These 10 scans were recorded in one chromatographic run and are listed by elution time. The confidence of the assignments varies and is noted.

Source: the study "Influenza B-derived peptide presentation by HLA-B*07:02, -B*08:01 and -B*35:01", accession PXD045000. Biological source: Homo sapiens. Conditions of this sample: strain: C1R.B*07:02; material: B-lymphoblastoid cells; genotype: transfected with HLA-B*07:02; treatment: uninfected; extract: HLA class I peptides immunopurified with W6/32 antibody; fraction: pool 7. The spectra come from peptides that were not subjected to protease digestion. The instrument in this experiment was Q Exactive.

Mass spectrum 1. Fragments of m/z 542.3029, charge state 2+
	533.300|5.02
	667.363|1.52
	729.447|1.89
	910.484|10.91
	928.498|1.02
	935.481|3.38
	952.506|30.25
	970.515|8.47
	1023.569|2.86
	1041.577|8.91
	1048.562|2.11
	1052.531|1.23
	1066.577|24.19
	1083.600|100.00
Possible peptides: {"GPAERRERL": "fairly high, 90%"}
Matched intensity: 70%; Protein: U4/U6 small nuclear ribonucleoprotein Prp4 (PRPF4, O43172); Position in protein: 125-133; Protein's organism: Homo sapiens; Measured neutral mass: 1082.591 Da
Interpreted peaks: 533.300 precursor-H2O++; 667.363 b6; 729.447 y5; 935.481 b8-NH3; 952.506 b8; 1083.600 precursor

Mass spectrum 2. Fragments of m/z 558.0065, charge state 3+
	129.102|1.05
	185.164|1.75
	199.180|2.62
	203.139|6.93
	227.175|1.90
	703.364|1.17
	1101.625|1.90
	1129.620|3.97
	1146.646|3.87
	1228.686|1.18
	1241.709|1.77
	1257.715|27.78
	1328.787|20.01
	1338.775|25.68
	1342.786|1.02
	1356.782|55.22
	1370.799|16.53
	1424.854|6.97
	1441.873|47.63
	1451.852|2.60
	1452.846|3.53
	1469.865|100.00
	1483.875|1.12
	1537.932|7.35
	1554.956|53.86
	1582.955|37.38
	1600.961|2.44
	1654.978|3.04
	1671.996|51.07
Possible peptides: {"RNFERNKAIKVIIA": "fairly high, 90%"}
Matched intensity: 90%; Protein: C-C chemokine receptor type 7 (CCR7, P32248); Position in protein: 254-267; Protein's organism: Homo sapiens; Measured neutral mass: 1670.998 Da
Interpreted peaks: 199.180 internal-II-CO; 203.139 y2; 227.175 internal-II; 703.364 b5; 1101.625 a9; 1129.620 b9; 1257.715 b10; 1328.787 a11; 1338.775 b11-H2O; 1356.782 b11; 1441.873 a12; 1451.852 b12-H2O; 1452.846 b12-NH3; 1469.865 b12; 1554.956 a13; 1582.955 b13; 1671.996 precursor

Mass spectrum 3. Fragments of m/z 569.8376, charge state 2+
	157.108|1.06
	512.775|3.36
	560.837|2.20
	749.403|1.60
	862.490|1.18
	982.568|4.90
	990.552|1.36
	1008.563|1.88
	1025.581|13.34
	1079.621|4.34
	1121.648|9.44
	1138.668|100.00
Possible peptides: {"RPLGGRELQL": "low, 60%"}
Measured neutral mass: 1137.661 Da
Interpreted peaks: 560.837 precursor-H2O++; 749.403 b7-NH3; 862.490 b8-NH3; 982.568 y9; 990.552 b9-NH3; 1138.668 precursor

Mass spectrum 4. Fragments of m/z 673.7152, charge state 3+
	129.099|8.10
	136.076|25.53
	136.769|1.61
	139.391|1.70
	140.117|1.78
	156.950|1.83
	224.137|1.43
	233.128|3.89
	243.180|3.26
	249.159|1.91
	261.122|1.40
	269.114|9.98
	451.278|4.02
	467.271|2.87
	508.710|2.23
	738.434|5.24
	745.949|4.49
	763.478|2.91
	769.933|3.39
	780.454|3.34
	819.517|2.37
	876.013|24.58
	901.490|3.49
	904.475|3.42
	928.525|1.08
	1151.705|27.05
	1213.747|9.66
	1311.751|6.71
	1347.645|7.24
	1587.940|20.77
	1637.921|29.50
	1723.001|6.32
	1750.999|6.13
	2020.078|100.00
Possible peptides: {"YPSEKSLVKLHKQVIYS": "fairly high, 90%"}
Matched intensity: 32%; Protein: G-protein coupled receptor-associated protein LMBRD2 (LMBRD2, Q68DH5); Position in protein: 300-316; Protein's organism: Homo sapiens; Measured neutral mass: 2018.124 Da
Interpreted peaks: 136.076 imm(Y); 233.128 a2; 261.122 b2; 269.114 y2; 769.933 b13++; 876.013 b15++; 904.475 b8; 928.525 y16++; 1637.921 b14; 1750.999 b15

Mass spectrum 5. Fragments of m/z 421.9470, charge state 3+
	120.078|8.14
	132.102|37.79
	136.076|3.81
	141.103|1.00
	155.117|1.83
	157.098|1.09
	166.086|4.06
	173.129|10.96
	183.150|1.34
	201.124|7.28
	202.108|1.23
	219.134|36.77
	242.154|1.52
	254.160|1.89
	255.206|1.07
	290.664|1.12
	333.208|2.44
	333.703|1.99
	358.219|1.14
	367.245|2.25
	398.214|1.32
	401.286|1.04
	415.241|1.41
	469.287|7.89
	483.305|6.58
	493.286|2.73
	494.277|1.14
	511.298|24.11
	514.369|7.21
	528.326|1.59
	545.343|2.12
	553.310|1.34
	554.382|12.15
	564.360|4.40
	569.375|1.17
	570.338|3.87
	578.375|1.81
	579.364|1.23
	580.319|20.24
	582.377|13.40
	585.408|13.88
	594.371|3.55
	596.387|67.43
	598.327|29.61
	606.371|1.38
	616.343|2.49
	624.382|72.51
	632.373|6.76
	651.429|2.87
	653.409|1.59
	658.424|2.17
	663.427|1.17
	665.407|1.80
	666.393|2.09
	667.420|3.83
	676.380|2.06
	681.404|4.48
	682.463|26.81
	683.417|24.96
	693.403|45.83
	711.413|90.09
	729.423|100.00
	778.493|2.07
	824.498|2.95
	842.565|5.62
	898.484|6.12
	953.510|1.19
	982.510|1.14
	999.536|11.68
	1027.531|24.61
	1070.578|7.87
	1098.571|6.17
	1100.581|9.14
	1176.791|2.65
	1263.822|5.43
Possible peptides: {"SPRKLPALRLL": "fairly high, 90%"}
Matched intensity: 14%; Protein: Mediator of RNA polymerase II transcription subunit 25 (MED25, Q71SY5); Position in protein: 184-194; Protein's organism: Homo sapiens; Measured neutral mass: 1262.819 Da
Interpreted peaks: 132.102 y1; 157.098 a2; 401.286 y3; 469.287 b4; 514.369 y4; 564.360 b5-H2O; 582.377 b5; 585.408 y5; 682.463 y6; 1176.791 y10; 1263.822 precursor
Probably co-isolated: YPRIPRDEAF (3+), giving 166.086 y1; 898.484 b7; 1027.531 b8; 1098.571 b9; 1100.581 y9

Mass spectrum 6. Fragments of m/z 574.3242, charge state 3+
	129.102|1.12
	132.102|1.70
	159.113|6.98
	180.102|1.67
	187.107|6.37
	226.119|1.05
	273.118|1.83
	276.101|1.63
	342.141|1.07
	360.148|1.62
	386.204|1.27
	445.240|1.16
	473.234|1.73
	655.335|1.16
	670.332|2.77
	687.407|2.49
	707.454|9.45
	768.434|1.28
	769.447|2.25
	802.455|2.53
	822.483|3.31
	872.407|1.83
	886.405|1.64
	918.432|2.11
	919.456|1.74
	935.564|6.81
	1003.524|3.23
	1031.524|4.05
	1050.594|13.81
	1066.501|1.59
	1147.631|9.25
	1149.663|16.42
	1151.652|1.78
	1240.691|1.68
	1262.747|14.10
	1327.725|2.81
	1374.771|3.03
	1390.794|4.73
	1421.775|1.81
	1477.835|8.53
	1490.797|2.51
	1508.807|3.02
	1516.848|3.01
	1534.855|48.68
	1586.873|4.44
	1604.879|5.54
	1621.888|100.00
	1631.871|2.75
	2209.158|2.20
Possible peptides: {"VSGSQIVDIDKRKYL": "high, 99%"}
Matched intensity: 76%; Protein: Gamma-aminobutyric acid receptor-associated protein-like 2 (GABARAPL2, P60520); Position in protein: 36-50; Protein's organism: Homo sapiens; Measured neutral mass: 1719.951 Da
Interpreted peaks: 132.102 y1; 159.113 a2; 187.107 b2; 226.119 b3-H2O; 273.118 internal-GSQ; 360.148 internal-SGSQ; 386.204 internal-GSQI; 707.454 y5; 822.483 y6; 935.564 y7; 1050.594 y8; 1149.663 y9; 1262.747 y10; 1390.794 y11; 1477.835 y12; 1516.848 y13-H2O; 1534.855 y13; 1621.888 y14

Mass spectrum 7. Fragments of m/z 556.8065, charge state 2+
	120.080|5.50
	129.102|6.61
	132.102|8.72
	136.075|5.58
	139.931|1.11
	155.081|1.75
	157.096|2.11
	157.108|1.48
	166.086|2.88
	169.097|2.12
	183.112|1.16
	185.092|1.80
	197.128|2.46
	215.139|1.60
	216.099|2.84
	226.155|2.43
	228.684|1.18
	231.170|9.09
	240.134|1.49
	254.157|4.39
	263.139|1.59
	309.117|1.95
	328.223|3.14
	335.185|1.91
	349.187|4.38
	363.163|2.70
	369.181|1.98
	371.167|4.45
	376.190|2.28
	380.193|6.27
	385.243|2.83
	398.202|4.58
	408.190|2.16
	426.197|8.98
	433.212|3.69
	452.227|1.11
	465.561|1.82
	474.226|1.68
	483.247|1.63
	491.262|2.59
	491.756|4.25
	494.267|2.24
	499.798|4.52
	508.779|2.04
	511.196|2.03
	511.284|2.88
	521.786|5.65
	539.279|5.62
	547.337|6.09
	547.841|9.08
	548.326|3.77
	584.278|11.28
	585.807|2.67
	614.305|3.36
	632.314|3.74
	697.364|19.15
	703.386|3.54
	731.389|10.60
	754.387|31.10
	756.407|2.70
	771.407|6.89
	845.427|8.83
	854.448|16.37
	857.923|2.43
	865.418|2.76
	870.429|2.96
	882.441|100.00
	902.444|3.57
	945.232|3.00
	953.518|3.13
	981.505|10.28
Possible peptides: {"RPSENLGQVL": "high, 99%"}
Matched intensity: 55%; Protein: Transmembrane 9 superfamily member 2 (TM9SF2, Q99805); Position in protein: 91-100; Protein's organism: Homo sapiens; Measured neutral mass: 1111.598 Da
Interpreted peaks: 132.102 y1; 157.096 internal-PS-CO; 185.092 internal-PS; 231.170 y2; 254.157 b2; 349.187 b6++; 369.181 b7-NH3++; 433.212 b8-NH3++; 452.227 b4-H2O; 491.262 b9++; 584.278 b5; 697.364 b6; 754.387 b7; 854.448 a8; 865.418 b8-NH3; 882.441 b8; 953.518 a9; 981.505 b9

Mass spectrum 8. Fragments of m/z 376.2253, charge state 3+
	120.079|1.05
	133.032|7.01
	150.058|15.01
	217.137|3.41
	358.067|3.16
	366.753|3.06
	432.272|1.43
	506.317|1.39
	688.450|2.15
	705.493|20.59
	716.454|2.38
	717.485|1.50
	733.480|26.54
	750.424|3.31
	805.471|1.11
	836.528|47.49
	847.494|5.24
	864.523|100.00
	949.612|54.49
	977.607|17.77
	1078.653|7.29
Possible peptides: {"RLRPPIMIM": "fairly high, 90%"}
Matched intensity: 89%; Protein: Lanosterol 14-alpha demethylase (CYP51A1, Q16850); Position in protein: 378-386; Protein's organism: Homo sapiens; Measured neutral mass: 1125.654 Da
Interpreted peaks: 150.058 y1; 506.317 b4-NH3; 705.493 a6; 716.454 b6-NH3; 733.480 b6; 836.528 a7; 847.494 b7-NH3; 864.523 b7; 949.612 a8; 977.607 b8

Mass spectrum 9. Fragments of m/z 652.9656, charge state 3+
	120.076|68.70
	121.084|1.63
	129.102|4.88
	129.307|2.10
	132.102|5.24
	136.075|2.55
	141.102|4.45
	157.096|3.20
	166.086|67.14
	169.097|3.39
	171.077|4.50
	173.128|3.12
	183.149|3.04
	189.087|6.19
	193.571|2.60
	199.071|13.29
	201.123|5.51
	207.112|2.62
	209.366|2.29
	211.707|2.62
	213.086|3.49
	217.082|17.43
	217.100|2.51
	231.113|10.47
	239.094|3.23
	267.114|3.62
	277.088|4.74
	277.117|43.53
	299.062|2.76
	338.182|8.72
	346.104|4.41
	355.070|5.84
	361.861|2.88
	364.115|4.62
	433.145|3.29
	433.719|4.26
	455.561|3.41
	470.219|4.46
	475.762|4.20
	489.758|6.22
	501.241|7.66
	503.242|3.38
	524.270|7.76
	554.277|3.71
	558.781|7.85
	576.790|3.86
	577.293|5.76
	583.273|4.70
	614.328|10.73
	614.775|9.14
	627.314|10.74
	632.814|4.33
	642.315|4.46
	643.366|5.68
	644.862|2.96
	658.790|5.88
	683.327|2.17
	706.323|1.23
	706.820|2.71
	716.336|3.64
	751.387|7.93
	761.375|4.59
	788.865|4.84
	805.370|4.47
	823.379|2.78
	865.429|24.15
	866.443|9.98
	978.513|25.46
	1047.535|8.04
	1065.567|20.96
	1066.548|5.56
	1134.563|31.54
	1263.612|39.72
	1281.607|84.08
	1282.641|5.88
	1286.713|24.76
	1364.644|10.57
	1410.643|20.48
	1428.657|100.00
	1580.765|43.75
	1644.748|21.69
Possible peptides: {"LSHYIHNLSSEM[+15.9949]FSEF": "high, 99%"}
Matched intensity: 60%; Protein: Prolactin (PRL, P01236); Position in protein: 53-68; Protein's organism: Homo sapiens; Measured neutral mass: 1955.875 Da
Interpreted peaks: 136.075 imm(Y); 166.086 y1; 173.128 a2; 189.087 internal-SE-CO; 199.071 internal-SE-H2O; 201.123 b2; 217.082 internal-SE; 277.117 y2-H2O; 338.182 b3; 346.104 internal-SEM[+15.9949]-H2O; 364.115 internal-SEM[+15.9949]; 489.758 b8++; 501.241 b4; 524.270 b9-H2O++; 576.790 b10++; 614.328 b5; 706.323 b12-NH3++; 751.387 b6; 823.379 b14-NH3++; 865.429 b7; 978.513 b8; 1047.535 b9-H2O; 1134.563 b10-H2O; 1263.612 b11-H2O; 1281.607 b11; 1410.643 b12-H2O; 1428.657 b12; 1644.748 b14-H2O

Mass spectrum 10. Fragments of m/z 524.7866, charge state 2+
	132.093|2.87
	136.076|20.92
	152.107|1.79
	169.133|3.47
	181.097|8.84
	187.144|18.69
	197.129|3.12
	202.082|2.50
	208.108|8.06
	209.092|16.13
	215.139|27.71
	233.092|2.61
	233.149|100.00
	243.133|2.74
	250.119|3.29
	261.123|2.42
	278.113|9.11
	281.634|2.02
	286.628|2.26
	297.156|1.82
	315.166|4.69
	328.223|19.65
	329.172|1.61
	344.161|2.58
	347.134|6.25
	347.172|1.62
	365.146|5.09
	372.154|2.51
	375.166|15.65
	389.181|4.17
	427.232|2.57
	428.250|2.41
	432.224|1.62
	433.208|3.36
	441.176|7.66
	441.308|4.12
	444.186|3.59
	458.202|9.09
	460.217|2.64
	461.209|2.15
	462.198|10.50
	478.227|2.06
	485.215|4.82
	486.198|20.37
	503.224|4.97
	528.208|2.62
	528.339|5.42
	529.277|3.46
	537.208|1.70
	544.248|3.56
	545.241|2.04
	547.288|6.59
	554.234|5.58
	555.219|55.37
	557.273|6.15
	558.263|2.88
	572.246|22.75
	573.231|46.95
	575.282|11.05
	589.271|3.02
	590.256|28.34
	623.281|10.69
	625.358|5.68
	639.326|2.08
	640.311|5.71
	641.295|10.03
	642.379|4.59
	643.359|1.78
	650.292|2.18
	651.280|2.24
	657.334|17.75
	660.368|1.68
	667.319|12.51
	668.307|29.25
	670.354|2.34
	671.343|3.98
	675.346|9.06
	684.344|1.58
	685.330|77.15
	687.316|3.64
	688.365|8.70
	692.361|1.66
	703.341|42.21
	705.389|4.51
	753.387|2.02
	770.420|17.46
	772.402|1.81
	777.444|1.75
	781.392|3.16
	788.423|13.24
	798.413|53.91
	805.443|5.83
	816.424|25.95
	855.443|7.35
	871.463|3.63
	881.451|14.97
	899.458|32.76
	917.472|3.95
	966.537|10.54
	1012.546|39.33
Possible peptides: {"QPYNSLLTL": "high, 99%"}
Matched intensity: 62%; Measured neutral mass: 1047.559 Da
Interpreted peaks: 136.076 imm(Y); 202.082 internal-NS; 208.108 b2-H2O; 209.092 b2-NH3; 215.139 y2-H2O; 233.149 y2; 250.119 internal-YN-CO; 261.123 internal-PY; 278.113 internal-YN; 297.156 internal-NSL-H2O; 315.166 internal-NSL; 328.223 y3-H2O; 347.134 internal-YNS-H2O; 365.146 internal-YNS; 372.154 b3-NH3; 375.166 internal-PYN; 389.181 b3; 428.250 internal-NSLL; 441.308 y4-H2O; 462.198 internal-PYNS; 478.227 internal-YNSL; 485.215 b4-H2O; 486.198 b4-NH3; 503.224 b4; 528.339 y5-H2O; 572.246 b5-H2O; 573.231 b5-NH3; 575.282 internal-PYNSL; 590.256 b5; 642.379 y6-H2O; 643.359 y6-NH3; 675.346 a6; 685.330 b6-H2O; 688.365 internal-PYNSLL; 703.341 b6; 798.413 b7-H2O; 805.443 y7-H2O; 816.424 b7; 899.458 b8-H2O; 917.472 b8